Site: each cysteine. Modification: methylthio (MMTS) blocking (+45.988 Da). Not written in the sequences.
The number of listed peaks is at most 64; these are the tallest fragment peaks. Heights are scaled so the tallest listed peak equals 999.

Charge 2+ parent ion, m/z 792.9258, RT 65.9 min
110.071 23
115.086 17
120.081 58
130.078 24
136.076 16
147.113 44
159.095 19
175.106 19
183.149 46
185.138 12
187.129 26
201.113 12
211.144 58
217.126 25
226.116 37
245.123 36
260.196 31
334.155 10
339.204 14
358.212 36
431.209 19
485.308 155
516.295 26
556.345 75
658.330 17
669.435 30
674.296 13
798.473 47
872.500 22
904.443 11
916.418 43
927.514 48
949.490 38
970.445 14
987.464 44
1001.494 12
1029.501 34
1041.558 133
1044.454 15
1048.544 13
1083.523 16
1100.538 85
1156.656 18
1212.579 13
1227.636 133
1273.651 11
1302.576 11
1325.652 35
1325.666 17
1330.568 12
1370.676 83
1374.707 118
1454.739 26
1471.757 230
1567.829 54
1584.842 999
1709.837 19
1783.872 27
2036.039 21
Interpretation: LPFWNEEIAPQIK
Probability correct: 99%
Calculated mass: 1583.8348 Da
Cleavages seen: 11 of 12
Measured neutral mass: 1583.837 Da
Specificity: one end was not made by the enzyme
Order not fixed by the main ion series: P10-Q11
Peak identities: 120.081 (imm. F) | 147.113 (y1) | 183.149 (a2) | 211.144 (b2) | 226.116 (int. PQ) | 260.196 (y2) | 334.155 (int. FW) | 339.204 (int. PQI) | 358.212 (b3) | 431.209 (int. PFW) | 485.308 (y4) | 556.345 (y5) | 658.330 (b5) | 669.435 (y6) | 674.296 (int. PFWNE) | 798.473 (y7) | 916.418 (b7) | 927.514 (y8) | 1029.501 (b8) | 1041.558 (y9) | 1083.523 (b9-NH3) | 1100.538 (b9) | 1227.636 (y10) | 1325.652 (b11) | 1374.707 (y11) | 1454.739 (y12-NH3) | 1471.757 (y12) | 1584.842 (p)

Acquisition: Sample organism: Acipenser baerii. The sample: material: seminal plasma; treatment: LH-RH injection. Peptides were produced with trypsin as the protease. Data acquired on Orbitrap Exploris 480.